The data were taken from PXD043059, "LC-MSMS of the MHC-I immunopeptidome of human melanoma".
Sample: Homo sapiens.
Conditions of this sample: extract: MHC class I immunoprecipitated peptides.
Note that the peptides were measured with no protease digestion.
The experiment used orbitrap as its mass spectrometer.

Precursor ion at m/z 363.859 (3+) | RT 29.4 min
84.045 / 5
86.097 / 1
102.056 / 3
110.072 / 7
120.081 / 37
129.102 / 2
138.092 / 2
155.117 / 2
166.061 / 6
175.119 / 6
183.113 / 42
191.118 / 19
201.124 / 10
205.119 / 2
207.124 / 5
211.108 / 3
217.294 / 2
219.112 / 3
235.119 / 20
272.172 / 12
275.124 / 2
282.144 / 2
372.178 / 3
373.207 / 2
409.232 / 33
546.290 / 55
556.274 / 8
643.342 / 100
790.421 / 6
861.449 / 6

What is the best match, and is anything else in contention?
EVAFPHHPR 99%

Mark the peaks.
84.045 is imm(E-H2O); 102.056 is a1; 110.072 is imm(H); 120.081 is imm(F); 175.119 is y1; 191.118 is internal-AF-CO; 201.124 is a2; 205.119 is y3++; 207.124 is internal-PH-CO; 211.108 is b2-H2O; 219.112 is internal-AF; 235.119 is internal-PH; 272.172 is y2; 275.124 is internal-HH; 282.144 is b3-H2O; 372.178 is internal-PHH; 409.232 is y3; 546.290 is y4; 643.342 is y5; 861.449 is y7

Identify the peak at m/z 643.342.
The ion y5 gives the peak at m/z 643.342; it corresponds to the last 5 residues (PHHPR), charge 1+.

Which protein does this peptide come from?
Zinc finger protein 446 (ZNF446, Q9NWS9), residues 378 to 386.

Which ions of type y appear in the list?
y1, y2, y3, y4, y5 and y7.